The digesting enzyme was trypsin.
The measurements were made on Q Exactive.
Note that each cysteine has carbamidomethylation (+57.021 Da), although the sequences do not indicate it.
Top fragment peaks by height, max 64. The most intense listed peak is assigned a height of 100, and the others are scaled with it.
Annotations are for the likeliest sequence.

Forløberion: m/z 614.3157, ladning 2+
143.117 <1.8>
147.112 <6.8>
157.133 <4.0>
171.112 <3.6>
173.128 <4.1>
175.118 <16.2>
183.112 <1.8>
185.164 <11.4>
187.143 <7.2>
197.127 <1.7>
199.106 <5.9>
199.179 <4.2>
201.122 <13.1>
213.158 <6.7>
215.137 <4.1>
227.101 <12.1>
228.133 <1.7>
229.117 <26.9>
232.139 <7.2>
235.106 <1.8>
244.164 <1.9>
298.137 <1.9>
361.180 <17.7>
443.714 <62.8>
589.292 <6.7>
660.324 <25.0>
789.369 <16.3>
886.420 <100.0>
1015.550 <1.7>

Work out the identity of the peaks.
175.12 y1, 199.11 int(PE-CO), 201.12 a2, 227.10 int(PE), 229.12 b2, 232.14 y2, 298.14 int(PEA), 361.18 y3, 443.71 y8++, 589.29 y5, 660.32 y6, 789.37 y7, 886.42 y8

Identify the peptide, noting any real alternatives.
* IDIPEAIDEGR (99%)

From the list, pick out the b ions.
b2.

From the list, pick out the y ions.
y1, y2, y3, y5, y6, y7 and y8.